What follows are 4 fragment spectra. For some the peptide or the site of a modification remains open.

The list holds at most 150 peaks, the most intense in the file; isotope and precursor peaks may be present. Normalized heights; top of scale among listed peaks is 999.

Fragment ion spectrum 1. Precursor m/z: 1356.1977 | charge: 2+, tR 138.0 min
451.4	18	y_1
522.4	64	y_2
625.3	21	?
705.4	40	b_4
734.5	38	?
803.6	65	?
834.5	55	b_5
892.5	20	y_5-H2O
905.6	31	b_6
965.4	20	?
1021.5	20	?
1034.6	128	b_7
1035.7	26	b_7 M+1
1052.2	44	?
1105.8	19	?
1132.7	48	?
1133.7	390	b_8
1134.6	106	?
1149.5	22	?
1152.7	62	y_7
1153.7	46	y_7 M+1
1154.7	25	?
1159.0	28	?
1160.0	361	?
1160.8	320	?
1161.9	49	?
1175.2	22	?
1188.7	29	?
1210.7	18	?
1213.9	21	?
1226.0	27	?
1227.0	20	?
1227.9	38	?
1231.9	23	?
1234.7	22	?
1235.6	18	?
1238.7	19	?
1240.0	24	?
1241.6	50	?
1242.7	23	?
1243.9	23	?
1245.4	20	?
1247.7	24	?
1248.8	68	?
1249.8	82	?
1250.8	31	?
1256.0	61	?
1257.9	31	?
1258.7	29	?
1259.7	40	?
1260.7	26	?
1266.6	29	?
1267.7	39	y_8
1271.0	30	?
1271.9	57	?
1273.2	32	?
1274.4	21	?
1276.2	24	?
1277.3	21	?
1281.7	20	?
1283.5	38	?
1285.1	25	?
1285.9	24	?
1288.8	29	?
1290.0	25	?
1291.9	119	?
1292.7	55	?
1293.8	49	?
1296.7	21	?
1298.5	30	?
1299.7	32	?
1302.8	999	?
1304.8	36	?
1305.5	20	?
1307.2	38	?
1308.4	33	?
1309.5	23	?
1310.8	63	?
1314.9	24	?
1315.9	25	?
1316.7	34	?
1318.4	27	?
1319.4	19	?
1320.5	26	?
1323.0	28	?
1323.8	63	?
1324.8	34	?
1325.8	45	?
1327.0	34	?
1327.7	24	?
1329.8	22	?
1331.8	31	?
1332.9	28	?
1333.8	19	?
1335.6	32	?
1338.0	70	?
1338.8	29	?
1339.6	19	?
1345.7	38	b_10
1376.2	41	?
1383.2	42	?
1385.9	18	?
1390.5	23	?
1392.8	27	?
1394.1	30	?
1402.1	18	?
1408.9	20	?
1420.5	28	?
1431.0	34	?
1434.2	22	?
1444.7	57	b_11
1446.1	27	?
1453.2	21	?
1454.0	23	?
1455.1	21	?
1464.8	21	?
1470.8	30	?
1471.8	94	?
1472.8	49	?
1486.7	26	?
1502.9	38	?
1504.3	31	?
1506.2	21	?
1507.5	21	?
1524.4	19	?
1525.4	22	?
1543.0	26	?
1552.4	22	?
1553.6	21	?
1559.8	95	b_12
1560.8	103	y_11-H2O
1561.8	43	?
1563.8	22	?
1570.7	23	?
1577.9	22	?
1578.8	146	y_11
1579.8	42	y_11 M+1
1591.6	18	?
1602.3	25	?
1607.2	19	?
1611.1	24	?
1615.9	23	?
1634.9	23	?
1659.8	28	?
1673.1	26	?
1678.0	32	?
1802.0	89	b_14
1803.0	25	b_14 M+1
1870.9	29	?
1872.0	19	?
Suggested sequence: [TMTpro]-GPFVEAEVPDVDLEC[Carbamidomethyl]P[Oxidation]DAK[TMTpro]
ID confidence: 0.70
Alternatives: anything else (0.30)

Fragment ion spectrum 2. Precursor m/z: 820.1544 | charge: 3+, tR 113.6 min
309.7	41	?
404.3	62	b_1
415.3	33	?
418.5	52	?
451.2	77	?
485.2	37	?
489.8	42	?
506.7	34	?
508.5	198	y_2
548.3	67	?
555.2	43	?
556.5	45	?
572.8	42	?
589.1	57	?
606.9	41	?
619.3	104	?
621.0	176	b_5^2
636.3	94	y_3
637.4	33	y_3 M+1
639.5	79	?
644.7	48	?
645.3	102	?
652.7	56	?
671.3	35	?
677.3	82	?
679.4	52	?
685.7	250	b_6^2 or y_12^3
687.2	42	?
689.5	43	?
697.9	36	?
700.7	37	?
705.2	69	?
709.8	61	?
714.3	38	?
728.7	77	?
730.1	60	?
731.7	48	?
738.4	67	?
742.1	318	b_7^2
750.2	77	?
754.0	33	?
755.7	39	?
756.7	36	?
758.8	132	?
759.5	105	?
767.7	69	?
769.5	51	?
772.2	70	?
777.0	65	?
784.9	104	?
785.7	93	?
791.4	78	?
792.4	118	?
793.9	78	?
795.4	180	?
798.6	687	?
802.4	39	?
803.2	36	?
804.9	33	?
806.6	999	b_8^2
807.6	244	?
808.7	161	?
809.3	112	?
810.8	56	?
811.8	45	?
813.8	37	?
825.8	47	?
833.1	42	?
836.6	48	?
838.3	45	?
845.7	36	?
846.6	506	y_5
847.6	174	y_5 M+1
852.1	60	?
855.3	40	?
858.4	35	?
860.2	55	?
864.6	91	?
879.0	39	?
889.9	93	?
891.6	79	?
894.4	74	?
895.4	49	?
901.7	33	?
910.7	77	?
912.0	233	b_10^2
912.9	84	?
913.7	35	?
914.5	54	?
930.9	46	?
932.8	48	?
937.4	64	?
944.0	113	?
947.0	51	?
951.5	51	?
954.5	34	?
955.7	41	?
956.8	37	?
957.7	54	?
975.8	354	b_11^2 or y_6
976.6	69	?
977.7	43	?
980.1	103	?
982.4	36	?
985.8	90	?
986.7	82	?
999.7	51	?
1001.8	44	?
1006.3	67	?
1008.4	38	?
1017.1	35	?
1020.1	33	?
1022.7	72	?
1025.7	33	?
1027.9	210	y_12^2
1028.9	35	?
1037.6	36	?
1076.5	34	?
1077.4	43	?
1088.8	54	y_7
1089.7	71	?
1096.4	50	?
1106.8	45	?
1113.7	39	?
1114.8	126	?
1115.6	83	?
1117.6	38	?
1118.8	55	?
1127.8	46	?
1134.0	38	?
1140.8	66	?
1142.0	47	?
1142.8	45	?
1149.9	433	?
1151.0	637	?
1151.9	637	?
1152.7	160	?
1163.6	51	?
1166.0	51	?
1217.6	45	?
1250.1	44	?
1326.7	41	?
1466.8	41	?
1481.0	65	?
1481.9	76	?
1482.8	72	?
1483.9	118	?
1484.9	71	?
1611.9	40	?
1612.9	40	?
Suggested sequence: [TMTpro]-VFQK[TMTpro]EEIEPLQGK[TMTpro] with an M+1 precursor
ID confidence: 0.90
Calculated mass: 2456.4460 Da; Order taken from the database: F2-E5, P9-L10, G12-K13

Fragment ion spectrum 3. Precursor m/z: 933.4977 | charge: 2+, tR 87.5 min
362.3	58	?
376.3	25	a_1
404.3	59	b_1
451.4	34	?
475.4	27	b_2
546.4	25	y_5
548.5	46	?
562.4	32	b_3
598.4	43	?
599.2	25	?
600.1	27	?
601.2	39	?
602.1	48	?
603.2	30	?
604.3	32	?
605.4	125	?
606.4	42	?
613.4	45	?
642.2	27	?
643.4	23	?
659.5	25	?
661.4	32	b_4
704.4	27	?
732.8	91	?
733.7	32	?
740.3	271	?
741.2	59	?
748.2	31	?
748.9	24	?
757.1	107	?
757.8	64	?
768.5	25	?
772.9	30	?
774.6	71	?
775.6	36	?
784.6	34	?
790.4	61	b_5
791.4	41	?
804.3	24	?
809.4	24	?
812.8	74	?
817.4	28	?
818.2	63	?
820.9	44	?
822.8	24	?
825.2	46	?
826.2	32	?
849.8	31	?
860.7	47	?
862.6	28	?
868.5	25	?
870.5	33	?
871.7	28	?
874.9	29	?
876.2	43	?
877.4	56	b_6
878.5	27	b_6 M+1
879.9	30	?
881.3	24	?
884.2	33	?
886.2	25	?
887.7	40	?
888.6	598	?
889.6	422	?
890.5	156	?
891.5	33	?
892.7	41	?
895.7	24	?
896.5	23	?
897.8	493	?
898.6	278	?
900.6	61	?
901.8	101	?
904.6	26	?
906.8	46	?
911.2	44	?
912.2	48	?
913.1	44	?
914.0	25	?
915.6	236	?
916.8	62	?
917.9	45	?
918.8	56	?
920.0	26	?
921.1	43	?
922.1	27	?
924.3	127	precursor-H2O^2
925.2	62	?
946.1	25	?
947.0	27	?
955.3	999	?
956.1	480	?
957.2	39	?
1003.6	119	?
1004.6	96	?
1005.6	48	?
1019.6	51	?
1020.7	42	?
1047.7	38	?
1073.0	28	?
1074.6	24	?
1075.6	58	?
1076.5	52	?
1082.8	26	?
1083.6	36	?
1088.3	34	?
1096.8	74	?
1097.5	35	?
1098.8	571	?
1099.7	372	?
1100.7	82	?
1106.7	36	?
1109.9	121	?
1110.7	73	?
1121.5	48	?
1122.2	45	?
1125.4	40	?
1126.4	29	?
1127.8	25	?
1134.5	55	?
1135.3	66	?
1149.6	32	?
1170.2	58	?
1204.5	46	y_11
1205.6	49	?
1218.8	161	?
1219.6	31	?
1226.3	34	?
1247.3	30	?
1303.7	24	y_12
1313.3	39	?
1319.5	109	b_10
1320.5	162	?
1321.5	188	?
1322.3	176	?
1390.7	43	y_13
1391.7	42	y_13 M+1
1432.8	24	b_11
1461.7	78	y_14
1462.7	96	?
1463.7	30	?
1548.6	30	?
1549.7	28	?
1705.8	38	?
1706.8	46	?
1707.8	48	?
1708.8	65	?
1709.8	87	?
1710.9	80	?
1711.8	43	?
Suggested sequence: [TMTpro]-VASVESQGQEISGNR with an M+1 precursor
ID confidence: 0.30
Alternatives: anything else (0.70)

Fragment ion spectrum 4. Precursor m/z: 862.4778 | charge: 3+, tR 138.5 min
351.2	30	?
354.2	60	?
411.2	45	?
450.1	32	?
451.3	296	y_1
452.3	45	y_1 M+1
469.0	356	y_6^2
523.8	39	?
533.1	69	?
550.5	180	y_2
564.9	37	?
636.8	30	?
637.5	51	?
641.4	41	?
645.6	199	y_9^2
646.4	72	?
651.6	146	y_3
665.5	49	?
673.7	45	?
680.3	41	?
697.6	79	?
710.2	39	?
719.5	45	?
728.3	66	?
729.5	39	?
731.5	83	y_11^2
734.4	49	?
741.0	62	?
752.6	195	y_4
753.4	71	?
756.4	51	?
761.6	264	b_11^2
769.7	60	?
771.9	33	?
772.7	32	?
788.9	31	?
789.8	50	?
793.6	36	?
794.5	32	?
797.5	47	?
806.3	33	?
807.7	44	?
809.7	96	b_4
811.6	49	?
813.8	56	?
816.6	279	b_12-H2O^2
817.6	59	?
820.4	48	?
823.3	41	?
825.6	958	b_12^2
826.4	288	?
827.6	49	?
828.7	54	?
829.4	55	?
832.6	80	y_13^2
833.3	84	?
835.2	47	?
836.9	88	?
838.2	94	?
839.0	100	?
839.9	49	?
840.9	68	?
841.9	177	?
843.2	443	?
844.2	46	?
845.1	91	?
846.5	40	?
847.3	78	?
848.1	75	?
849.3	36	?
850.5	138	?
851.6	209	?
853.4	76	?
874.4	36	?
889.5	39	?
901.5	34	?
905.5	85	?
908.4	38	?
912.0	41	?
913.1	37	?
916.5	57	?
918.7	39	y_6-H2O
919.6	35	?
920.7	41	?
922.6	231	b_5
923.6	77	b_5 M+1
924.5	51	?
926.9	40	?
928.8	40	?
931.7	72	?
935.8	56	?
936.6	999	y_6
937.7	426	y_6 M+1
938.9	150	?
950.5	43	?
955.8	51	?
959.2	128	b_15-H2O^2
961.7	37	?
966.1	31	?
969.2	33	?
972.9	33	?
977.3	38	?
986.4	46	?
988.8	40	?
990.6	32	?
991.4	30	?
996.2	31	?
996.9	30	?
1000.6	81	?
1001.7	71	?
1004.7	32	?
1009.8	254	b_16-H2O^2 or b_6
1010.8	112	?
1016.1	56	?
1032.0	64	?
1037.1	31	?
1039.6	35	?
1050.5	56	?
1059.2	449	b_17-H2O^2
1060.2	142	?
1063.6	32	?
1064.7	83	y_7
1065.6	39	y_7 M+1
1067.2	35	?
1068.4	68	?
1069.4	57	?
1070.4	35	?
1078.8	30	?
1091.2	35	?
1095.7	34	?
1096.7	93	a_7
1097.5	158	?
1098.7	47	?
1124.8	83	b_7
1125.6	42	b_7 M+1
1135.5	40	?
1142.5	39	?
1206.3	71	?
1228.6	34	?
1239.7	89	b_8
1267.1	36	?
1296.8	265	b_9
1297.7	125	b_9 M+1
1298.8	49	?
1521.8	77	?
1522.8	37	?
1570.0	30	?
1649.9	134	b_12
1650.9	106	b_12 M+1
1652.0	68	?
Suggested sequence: [TMTpro]-IYDILSDN[Deamidated]GPQQPSTTVK[TMTpro]
ID confidence: 0.95
Calculated mass: 2584.3881 Da; Order taken from the database: I1-I4, S6-D7, P10-Q11, P13-S14

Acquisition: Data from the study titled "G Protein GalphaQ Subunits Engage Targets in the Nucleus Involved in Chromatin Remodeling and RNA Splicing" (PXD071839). The origin of the sample is Homo sapiens. Cleavage enzyme: trypsin. Fragmentation by CID; spectra measured on Orbitrap Fusion. Fragment m/z values are accurate only to about 0.5.